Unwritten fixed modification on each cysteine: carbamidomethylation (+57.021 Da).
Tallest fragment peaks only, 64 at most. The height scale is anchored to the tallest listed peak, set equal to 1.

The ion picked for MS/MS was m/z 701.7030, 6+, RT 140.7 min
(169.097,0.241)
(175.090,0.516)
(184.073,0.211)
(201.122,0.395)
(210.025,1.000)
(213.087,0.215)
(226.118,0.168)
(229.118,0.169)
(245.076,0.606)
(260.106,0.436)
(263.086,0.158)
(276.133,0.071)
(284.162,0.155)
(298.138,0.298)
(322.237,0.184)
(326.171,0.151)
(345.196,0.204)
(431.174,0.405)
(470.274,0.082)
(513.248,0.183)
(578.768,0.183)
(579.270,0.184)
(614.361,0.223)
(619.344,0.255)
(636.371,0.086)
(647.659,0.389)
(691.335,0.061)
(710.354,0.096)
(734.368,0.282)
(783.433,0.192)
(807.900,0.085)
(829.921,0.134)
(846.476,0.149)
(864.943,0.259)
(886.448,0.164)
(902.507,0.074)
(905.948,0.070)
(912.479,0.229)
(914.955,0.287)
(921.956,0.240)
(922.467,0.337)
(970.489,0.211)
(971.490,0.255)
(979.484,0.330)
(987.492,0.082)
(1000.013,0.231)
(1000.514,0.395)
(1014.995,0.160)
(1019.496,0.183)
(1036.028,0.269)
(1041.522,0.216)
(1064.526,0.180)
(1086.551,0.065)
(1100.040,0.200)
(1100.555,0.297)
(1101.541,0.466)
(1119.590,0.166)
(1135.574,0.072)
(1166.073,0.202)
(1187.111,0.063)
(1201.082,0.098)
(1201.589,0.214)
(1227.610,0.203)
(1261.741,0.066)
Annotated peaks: no ion series assigned
Proposed sequence: not identified

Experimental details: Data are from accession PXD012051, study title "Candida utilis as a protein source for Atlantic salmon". The analysed material came from Salmo salar. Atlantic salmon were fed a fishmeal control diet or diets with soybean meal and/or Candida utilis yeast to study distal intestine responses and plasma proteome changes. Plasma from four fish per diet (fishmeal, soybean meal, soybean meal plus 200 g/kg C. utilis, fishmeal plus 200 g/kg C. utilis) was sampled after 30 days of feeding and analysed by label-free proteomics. Sample details: material: blood plasma. The enzyme used for digestion was trypsin. Instrument: Q Exactive.